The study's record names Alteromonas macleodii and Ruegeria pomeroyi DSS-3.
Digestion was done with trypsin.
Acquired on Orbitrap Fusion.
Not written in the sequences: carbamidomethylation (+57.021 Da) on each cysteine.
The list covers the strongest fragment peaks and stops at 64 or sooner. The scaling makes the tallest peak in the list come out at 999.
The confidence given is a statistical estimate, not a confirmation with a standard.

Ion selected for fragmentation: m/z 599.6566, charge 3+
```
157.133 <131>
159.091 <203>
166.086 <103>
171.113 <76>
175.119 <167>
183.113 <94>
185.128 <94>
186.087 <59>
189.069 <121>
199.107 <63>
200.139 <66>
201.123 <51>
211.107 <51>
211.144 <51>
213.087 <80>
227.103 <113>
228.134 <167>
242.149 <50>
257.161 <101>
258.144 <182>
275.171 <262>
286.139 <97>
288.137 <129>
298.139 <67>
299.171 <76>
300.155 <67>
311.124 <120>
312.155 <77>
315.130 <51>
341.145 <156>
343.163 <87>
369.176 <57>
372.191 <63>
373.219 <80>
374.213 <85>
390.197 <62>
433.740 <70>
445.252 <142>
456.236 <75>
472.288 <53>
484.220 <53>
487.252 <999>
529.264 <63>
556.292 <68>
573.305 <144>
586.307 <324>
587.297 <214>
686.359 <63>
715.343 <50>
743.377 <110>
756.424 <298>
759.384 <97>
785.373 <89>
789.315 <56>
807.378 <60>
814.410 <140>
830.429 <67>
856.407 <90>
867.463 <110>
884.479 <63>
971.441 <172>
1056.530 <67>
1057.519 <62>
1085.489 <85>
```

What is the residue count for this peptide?
The peptide has 18 residues.

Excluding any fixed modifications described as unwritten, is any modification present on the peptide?
Nope.

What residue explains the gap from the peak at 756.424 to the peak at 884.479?
The peaks are 128.055 apart, matching glutamine (Q) with residue mass 128.059.

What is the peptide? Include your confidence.
MGVVDAIGAVQGIVPDQK, secure

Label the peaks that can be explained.
  189.069 b2
  228.134 internal GAV
  242.149 internal AIG
  257.161 y2-H2O
  258.144 y2-NH3
  275.171 y2
  286.139 internal VDA
  288.137 b3
  299.171 internal AVQ
  300.155 internal DAI
  312.155 internal VPD
  341.145 internal PDQ
  372.191 y3-H2O
  390.197 y3
  433.740 y8-H2O²⁺
  484.220 b5-H2O
  487.252 y4
  686.359 b7
  743.377 b8
  756.424 y7
  814.410 b9
  867.463 y8-NH3
  884.479 y8
Probably co-isolated: VGLDGLIAPEAWQAQAR (3+), giving y1 175.119, y3 374.213, y4 445.252, y6 759.384, y7 830.429